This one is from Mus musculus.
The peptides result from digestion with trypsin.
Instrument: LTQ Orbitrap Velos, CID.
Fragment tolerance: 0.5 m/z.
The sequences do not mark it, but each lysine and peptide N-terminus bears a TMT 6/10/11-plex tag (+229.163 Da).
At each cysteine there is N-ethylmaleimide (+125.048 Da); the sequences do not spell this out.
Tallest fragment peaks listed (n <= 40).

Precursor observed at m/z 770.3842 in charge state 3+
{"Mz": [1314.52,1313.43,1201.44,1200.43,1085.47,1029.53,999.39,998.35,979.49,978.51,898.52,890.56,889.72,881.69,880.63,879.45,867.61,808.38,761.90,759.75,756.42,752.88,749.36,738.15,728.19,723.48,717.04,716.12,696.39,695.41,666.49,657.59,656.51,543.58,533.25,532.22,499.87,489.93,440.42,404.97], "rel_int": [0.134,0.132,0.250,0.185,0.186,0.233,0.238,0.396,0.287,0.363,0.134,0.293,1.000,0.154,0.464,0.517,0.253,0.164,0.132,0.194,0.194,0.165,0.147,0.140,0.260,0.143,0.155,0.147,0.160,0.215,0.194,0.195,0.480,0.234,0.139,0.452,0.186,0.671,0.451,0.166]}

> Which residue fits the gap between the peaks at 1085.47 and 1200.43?
For a gap of 114.96, the match is aspartate (D), with residue mass 115.03.

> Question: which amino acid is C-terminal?
R (arginine).

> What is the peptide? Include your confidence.
- FFGNLAVMDSPQQICER | 0.99

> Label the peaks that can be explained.
mz,ion
440.42,b6++
489.93,b7++
499.87,y7++
532.22,y3+
533.25,y3+ M+1
543.58,y8++
656.51,b10++
666.49,y10++
695.41,b4+
716.12,y11++
808.38,b5+
879.45,b6+
889.72,b14++
978.51,b7+
979.49,b7+ M+1
998.35,y7+
999.39,y7+ M+1
1085.47,y8+
1200.43,y9+
1314.52,y10-NH3+

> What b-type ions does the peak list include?
b4, b5, b6, b7, b10 and b14.

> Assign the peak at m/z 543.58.
Peak at m/z 543.58, assigned y8++: the last 8 residues (SPQQICER), charge 2+.

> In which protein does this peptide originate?
26S proteasome non-ATPase regulatory subunit 5 (Psmd5, Q8BJY1), residues 276 to 292.

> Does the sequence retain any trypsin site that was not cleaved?
Missed cleavages: none.